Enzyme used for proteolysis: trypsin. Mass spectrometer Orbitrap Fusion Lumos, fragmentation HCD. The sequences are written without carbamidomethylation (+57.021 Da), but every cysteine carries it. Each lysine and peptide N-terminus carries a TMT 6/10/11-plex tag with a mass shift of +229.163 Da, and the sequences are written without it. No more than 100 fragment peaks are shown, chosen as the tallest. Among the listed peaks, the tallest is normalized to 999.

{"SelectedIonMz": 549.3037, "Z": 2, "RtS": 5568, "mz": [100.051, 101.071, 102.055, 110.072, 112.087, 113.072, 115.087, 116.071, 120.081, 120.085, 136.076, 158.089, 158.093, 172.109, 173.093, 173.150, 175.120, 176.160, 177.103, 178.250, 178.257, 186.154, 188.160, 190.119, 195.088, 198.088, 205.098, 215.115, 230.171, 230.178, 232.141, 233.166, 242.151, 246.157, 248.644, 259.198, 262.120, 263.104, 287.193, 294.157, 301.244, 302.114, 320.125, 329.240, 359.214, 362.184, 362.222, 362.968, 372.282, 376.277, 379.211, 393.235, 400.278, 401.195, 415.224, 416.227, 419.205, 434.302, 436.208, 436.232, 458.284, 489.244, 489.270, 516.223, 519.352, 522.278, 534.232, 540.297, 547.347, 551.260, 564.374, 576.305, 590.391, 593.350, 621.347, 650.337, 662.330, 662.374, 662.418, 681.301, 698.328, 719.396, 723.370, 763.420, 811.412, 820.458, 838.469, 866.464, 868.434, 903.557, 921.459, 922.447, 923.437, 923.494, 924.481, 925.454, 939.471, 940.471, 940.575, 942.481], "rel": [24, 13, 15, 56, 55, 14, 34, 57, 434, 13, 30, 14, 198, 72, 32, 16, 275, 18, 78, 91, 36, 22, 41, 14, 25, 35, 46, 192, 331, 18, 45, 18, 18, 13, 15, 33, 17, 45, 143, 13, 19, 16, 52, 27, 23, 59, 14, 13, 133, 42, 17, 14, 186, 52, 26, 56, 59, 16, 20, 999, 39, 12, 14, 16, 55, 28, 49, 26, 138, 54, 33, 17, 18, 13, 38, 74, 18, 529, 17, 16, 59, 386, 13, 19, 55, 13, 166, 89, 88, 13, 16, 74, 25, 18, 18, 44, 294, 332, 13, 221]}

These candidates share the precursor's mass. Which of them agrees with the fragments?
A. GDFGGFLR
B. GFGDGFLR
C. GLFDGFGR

Selected: C, GLFDGFGR. b and y ions matched in the spectrum: 4 for A, 4 for B and 14 for C.

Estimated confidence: firm
Ion assignments: 112.087 immonium R-17, 120.081 immonium F, 158.093 y1-17, 175.120 y1, 177.103 internal GF-28, 205.098 internal GF, 215.115 y2-17, 230.171 cleaved tag, 232.141 y2, 259.198 a1, 262.120 internal GFG, 263.104 internal FD, 287.193 b1, 320.125 internal FDG, 362.184 y3-17, 372.282 a2, 379.211 y3, 400.278 b2, 419.205 y4-17, 436.232 y4, 519.352 a3, 534.232 y5-17, 540.297 precursor-18^2, 547.347 b3, 551.260 y5, 662.374 b4, 681.301 y6-17, 698.328 y6, 719.396 b5, 811.412 y7, 838.469 a6, 866.464 b6, 923.494 b7